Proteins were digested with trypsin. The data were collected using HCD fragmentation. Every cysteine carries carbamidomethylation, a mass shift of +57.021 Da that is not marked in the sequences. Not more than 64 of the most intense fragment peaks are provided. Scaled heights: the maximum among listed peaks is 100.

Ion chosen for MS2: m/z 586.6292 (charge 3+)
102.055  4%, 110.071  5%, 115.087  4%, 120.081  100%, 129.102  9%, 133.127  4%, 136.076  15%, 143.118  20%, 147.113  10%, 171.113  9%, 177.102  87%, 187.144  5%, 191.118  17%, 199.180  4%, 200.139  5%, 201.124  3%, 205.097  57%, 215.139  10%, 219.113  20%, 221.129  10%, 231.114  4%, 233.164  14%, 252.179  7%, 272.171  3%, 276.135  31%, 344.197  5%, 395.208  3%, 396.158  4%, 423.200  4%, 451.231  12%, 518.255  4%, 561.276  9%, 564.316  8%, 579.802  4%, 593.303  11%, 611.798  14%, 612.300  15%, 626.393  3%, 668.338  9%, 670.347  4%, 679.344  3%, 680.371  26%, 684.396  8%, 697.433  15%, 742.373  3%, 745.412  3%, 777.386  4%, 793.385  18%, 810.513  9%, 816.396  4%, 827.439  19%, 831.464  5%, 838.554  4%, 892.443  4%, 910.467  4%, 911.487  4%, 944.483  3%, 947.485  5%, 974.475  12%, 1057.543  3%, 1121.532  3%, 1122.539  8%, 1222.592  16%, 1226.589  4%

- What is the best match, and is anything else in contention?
  GFAFITFM(+15.99)FPEHAVK
Conf.: very high, 99%

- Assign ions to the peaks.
  102.06 imm. E; 110.07 imm. H; 120.08 imm. F; 129.10 y1-18; 143.12 internal AV-28; 147.11 y1; 171.11 internal AV; 177.10 a2; 187.14 internal IT-28; 191.12 internal FA-28; 205.10 b2; 215.14 internal IT; 219.11 internal FA; 276.14 b3; 395.21 a4; 396.16 internal TFM(+15.99); 423.20 b4; 561.28 y9^2; 579.80 y10-64^2; 611.80 y10^2; 612.30 y10^2+i; 668.34 y11^2; 680.37 y6; 777.39 y13^2; 827.44 y7; 974.48 y8; 1057.54 y9-64; 1121.53 y9; 1222.59 y10

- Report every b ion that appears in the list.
  b2, b3 and b4.